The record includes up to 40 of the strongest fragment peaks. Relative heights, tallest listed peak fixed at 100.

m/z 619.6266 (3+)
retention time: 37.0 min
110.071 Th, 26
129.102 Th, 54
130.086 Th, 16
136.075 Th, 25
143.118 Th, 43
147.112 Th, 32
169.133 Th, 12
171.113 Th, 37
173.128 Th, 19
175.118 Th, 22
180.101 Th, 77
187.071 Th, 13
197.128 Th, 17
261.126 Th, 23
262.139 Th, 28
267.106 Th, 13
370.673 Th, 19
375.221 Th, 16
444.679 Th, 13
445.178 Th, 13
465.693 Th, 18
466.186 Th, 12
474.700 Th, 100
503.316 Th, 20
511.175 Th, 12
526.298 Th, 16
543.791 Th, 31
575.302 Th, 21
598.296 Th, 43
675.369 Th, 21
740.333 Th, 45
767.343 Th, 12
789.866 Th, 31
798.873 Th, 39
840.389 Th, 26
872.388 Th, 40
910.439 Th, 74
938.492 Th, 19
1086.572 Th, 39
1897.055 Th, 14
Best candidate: LM[Oxidation]EDEHPNSIGDKLDK
Assignment confidence: secure
PTMs: oxidation on M2; Formula: C77H125N21O30S; Calculated mass: 1855.8622 Da; Precursor error: -2.3 ppm; Share of listed intensity explained: 42%; Backbone bonds with an ion: 8 of 15; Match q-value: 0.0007; Taxon: Marchantia polymorpha
Ions assigned: [(147.112, "y1"), (262.139, "y2"), (375.221, "y3"), (503.316, "y4"), (675.369, "y6"), (1086.572, "y10"), (543.791, "y10(2+)"), (798.873, "y14(2+)"), (872.388, "y15(2+)"), (261.126, "b2"), (129.102, "y1-H2O"), (130.086, "y1-NH3"), (840.389, "y15-CH4SO(2+)"), (197.128, "b2-CH4SO"), (598.296, "parent-CH4SO(3+)"), (511.175, "int. EDEH"), (110.071, "imm(H)")]

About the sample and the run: Taxon: Marchantia polymorpha. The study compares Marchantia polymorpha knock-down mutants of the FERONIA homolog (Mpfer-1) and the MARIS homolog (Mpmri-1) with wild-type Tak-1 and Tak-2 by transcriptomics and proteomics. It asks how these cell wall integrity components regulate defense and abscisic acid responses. Conditions of this sample: run type: fraction series; material: thallus with rhizoids; pooled conditions: Tak-1, Tak-2, Mpfer-1, Mpmri-1; extract: strong cation exchange fractionation; fraction: SCX fraction 7. Digest: trypsin. Mass spectrometer: Q Exactive Plus. Fragmentation method: HCD.